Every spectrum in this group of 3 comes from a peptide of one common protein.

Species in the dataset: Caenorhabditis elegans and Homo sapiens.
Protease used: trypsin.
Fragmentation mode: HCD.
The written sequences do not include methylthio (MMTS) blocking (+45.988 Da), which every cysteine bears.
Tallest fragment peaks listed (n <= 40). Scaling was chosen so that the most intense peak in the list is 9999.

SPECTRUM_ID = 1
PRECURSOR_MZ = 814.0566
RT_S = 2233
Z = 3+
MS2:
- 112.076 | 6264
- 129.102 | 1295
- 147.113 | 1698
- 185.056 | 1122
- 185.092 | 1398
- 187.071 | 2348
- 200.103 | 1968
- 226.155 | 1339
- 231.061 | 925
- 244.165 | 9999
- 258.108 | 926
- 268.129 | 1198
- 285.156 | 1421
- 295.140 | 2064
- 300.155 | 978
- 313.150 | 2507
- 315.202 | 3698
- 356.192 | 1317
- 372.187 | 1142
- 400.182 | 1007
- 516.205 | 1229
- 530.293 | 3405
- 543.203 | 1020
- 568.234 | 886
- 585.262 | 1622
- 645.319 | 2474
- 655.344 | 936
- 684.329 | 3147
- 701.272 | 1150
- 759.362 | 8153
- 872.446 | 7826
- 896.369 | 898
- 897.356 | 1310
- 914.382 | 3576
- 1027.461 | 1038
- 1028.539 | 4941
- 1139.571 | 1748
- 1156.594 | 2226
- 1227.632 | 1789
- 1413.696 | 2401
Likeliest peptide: DDPSQSANVLGEAQK(+27.99)LNDSQAPK
Certainty: fairly high, 90%
Runners-up: none in contention
Identified fragments: 129.102 [y1-H2O], 147.113 [y1], 185.092 [int. PS], 187.071 [int. GE], 200.103 [int. AQ], 226.155 [y2-H2O], 231.061 [b2], 244.165 [y2], 258.108 [int. GEA], 285.156 [int. QK(+27.99)], 295.140 [int. PSQ-H2O], 300.155 [int. LGE], 313.150 [int. PSQ], 315.202 [y3], 356.192 [int. AQK(+27.99)], 372.187 [int. SANV], 400.182 [int. PSQS], 530.293 [y5], 543.203 [b5], 585.262 [int. PSQSAN], 645.319 [y6], 701.272 [b7], 759.362 [y7], 872.446 [y8], 896.369 [b9-H2O], 897.356 [b9-NH3], 914.382 [b9], 1027.461 [b10], 1028.539 [y9], 1139.571 [y10-NH3], 1156.594 [y10], 1227.632 [y11], 1413.696 [y13]

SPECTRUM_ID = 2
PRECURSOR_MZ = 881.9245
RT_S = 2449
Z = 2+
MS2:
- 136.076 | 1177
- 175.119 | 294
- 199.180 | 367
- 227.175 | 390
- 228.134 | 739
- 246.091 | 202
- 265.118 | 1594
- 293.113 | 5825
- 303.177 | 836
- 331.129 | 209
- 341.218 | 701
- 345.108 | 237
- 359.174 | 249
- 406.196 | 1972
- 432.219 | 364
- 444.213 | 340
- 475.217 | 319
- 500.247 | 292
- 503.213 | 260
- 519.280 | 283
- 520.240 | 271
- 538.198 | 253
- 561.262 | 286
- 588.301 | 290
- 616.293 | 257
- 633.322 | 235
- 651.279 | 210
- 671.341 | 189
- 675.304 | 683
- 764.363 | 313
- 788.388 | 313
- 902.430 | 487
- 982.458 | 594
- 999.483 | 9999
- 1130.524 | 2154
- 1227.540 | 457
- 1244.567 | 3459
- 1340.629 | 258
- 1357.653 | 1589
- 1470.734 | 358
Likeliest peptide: YEILNMPNLNEEQR
Certainty: high, 99%
Runners-up: none in contention
Identified fragments: 136.076 [immonium Y], 175.119 [y1], 199.180 [int. IL-CO], 227.175 [int. IL], 228.134 [int. LN], 246.091 [int. NM], 265.118 [a2], 293.113 [b2], 303.177 [y2], 341.218 [int. ILN], 359.174 [int. LNM], 406.196 [b3], 432.219 [y3], 500.247 [y8++], 519.280 [b4], 561.262 [y4], 616.293 [b5-NH3], 633.322 [b5], 675.304 [y5], 764.363 [b6], 788.388 [y6], 902.430 [y7], 982.458 [y8-NH3], 999.483 [y8], 1130.524 [y9], 1227.540 [y10-NH3], 1244.567 [y10], 1340.629 [y11-NH3], 1357.653 [y11], 1470.734 [y12]

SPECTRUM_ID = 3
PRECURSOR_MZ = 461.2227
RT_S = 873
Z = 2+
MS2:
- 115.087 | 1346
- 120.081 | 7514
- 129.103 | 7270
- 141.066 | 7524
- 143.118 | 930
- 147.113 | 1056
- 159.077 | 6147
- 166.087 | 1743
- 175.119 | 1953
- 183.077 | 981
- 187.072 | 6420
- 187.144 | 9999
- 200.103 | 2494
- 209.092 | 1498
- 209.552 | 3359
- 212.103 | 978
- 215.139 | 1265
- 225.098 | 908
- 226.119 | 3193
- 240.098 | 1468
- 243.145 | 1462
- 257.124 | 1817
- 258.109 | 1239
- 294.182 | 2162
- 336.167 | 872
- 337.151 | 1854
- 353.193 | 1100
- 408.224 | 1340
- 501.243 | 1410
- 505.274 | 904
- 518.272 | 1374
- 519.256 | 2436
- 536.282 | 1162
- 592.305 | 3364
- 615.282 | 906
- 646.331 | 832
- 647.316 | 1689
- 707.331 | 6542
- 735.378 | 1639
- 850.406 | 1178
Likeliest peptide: ADAQQNKF
Certainty: high, 99%
Runners-up: none in contention
Identified fragments: 120.081 [immonium F], 159.077 [a2], 166.087 [y1], 187.072 [b2], 240.098 [b3-H2O], 258.109 [b3], 294.182 [y2], 408.224 [y3], 518.272 [y4-H2O], 519.256 [y4-NH3], 536.282 [y4], 647.316 [y5-NH3], 735.378 [y6], 850.406 [y7]

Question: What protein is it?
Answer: Immunoglobulin G-binding protein A (spa, P38507, Staphylococcus aureus).

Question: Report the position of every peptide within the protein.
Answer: DDPSQSANVLGEAQKLNDSQAPK (70-92), ADAQQNKF (93-100), YEILNMPNLNEEQR (109-122).

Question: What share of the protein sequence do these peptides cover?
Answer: Residues covered: 45; residues in the protein: 508; coverage: 9%.